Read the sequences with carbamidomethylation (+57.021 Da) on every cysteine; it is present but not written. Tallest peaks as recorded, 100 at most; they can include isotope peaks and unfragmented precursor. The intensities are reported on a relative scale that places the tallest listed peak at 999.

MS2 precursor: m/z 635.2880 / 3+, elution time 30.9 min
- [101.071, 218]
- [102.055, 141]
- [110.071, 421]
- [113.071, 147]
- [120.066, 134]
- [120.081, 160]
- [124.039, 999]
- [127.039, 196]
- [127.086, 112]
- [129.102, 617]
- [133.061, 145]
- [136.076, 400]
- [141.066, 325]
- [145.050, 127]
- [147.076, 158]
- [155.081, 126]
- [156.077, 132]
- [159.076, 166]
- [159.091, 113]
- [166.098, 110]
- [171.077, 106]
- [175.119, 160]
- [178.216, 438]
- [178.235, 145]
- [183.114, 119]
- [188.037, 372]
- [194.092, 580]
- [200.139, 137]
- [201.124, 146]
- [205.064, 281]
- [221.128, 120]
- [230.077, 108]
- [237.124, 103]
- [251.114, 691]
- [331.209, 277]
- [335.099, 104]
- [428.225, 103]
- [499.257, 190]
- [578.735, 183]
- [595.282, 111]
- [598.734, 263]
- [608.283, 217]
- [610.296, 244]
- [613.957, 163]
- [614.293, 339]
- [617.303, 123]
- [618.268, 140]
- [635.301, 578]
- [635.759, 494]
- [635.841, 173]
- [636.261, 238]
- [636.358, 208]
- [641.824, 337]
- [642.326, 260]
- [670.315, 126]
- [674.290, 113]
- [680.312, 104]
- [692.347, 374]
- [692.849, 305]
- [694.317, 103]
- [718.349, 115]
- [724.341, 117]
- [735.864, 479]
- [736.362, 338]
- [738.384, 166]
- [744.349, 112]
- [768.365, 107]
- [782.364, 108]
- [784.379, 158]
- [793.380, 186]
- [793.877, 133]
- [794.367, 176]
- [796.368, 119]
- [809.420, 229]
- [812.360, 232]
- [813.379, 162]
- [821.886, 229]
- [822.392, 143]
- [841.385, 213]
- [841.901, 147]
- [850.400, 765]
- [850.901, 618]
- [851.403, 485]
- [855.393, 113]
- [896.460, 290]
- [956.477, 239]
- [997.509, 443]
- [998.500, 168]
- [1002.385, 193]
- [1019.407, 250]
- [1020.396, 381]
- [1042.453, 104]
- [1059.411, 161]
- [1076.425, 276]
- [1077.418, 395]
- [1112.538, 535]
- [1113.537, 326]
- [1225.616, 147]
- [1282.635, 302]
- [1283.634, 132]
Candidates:
1) GM[Oxidation]GGDSTGLDTSAKRSNFS - 0.99
PTMs: oxidation on M2; Molecular formula: C75H122N24O32S
Labelled peaks: F immonium = 120.081; b2-CH4SO = 141.066; b2 = 205.064; int. GGD = 230.077; y9^2+ = 499.257; y5 = 610.296; prec-CH4SO^3+ = 613.957; prec-CH4SO^3+ isotope = 614.293; y12^2+ = 641.824; y12^2+ isotope = 642.326; y13^2+ = 692.347; y13^2+ isotope = 692.849; y14^2+ = 735.864; y14^2+ isotope = 736.362; y6 = 738.384; y15-H2O^2+ = 784.379; y15^2+ = 793.380; y15^2+ isotope = 793.877; y7 = 809.420; y16-NH3^2+ = 813.379; y16^2+ = 821.886; y16^2+ isotope = 822.392; y17-H2O^2+ = 841.385; y17^2+ = 850.400; y17^2+ isotope = 850.901; y17^2+ 2nd isotope = 851.403; y8 = 896.460; y9 = 997.509; b12-H2O = 1077.418; y10 = 1112.538; y10 isotope = 1113.537; y11 = 1225.616; y12 = 1282.635; y12 isotope = 1283.634

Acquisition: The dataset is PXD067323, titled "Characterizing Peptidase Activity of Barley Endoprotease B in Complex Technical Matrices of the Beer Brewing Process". Species listed for the study: Hordeum vulgare subsp. vulgare and Komagataella phaffii. The experiment did not involve protease digestion of the sample. MS/MS on Orbitrap Fusion Lumos, fragmentation by HCD.